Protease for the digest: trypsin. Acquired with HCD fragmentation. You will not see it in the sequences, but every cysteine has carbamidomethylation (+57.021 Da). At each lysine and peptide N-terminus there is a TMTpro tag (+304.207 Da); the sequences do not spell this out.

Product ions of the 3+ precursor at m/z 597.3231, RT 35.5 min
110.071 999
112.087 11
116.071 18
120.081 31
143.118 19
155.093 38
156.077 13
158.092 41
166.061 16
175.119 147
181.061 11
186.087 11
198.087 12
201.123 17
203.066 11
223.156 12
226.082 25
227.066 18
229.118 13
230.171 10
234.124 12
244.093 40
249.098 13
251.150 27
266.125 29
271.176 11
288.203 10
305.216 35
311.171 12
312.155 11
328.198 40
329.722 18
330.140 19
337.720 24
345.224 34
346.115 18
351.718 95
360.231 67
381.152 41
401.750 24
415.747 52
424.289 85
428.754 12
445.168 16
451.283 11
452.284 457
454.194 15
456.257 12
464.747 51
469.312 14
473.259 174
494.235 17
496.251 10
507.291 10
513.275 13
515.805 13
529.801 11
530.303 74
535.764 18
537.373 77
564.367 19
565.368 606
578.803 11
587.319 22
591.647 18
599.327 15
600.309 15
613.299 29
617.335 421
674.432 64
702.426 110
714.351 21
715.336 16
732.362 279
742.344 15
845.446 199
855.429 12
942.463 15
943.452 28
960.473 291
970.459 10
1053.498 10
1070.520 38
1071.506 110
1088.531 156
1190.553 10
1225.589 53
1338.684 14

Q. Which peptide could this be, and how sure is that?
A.
1. FLHQDIDSGQGIR	99%

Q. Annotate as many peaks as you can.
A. H immonium at 110.071 | R-NH3 immonium at 112.087 | F immonium at 120.081 | y1-NH3 at 158.092 | y1 at 175.119 | internal GQ at 186.087 | internal DI-CO at 201.123 | internal DS at 203.066 | internal LH-CO at 223.156 | internal DI at 229.118 | internal QD at 244.093 | internal LH at 251.150 | internal HQ at 266.125 | y2-NH3 at 271.176 | y2 at 288.203 | intact tag at 305.216 | y3-NH3 at 328.198 | internal SGQG at 330.140 | y3 at 345.224 | b3^2+ at 351.718 | internal HQD at 381.152 | b4^2+ at 415.747 | a1 at 424.289 | b1 at 452.284 | y4-NH3 at 456.257 | b5-NH3^2+ at 464.747 | b5^2+ at 473.259 | internal LHQD at 494.235 | y5-NH3 at 513.275 | b6^2+ at 529.801 | y5 at 530.303 | y10-H2O^2+ at 535.764 | a2 at 537.373 | b2 at 565.368 | b7-NH3^2+ at 578.803 | b7^2+ at 587.319 | p-NH3^3+ at 591.647 | y6-H2O at 599.327 | y6-NH3 at 600.309 | y11^2+ at 613.299 | y6 at 617.335 | a3 at 674.432 | b3 at 702.426 | y7-H2O at 714.351 | y7-NH3 at 715.336 | y7 at 732.362 | y8 at 845.446 | y9-H2O at 942.463 | y9-NH3 at 943.452 | y9 at 960.473 | y10-H2O at 1070.520 | y10-NH3 at 1071.506 | y10 at 1088.531 | y11 at 1225.589 | y12 at 1338.684

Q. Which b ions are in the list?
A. b1, b2, b3, b4, b5, b6 and b7.

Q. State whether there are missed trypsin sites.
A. Missed sites: 0.

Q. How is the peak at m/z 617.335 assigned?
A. Ion y6 is the peak at m/z 617.335: the last 6 residues (SGQGIR), charge 1+.